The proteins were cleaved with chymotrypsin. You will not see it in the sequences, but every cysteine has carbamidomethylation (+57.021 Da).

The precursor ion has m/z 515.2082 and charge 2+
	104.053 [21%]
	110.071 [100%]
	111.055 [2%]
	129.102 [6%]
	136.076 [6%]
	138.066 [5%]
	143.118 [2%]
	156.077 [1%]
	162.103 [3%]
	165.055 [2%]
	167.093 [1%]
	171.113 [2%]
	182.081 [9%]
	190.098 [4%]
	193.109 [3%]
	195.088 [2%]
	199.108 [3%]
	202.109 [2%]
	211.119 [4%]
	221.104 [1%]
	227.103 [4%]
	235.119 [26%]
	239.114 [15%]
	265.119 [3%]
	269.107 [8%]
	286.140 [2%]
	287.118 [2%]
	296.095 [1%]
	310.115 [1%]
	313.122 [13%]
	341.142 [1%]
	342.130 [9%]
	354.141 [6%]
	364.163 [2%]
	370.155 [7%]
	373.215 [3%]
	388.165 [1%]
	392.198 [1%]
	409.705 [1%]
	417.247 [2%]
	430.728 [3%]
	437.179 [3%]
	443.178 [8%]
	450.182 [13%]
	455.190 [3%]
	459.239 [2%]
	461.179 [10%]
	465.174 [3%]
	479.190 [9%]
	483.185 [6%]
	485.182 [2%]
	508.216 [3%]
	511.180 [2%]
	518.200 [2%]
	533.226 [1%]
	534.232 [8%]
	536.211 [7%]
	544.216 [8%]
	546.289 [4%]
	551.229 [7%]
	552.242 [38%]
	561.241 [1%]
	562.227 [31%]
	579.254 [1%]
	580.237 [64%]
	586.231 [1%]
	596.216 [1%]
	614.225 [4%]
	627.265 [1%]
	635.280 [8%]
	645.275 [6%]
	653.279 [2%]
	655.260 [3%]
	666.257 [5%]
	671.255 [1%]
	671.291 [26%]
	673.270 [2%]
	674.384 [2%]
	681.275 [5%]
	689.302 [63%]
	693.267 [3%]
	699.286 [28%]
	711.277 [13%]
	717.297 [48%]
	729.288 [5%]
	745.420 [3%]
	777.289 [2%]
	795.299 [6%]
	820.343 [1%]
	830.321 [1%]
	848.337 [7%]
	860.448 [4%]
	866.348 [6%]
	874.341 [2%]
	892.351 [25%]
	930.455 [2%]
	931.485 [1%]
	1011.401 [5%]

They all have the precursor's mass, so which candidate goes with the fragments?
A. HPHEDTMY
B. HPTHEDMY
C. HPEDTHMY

Best fit: C
Matching the b and y ions to the spectrum gives 7 for A, 7 for B and 13 for C.

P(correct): 99%
Peak assignments:
182.08	y1+
313.12	y2+
450.18	y3+
551.23	y4+
666.26	y5+
795.30	y6+
892.35	y7+
235.12	b2+
364.16	b3+
479.19	b4+
580.24	b5+
717.30	b6+
848.34	b7+
777.29	y6-H2O+
874.34	y7-H2O+
461.18	b4-H2O+
562.23	b5-H2O+
699.29	b6-H2O+
830.32	b7-H2O+
552.24	a5+
689.30	a6+
820.34	a7+
199.11	PE-CO internal
211.12	TH-CO internal
221.10	TH-H2O internal
227.10	PE internal
239.11	TH internal
269.11	HM internal
342.13	PED internal
354.14	DTH internal
370.16	THM internal
443.18	PEDT internal
483.19	EDTH internal
485.18	DTHM internal
711.28	PEDTHM internal
104.05	imm M
110.07	imm H
136.08	imm Y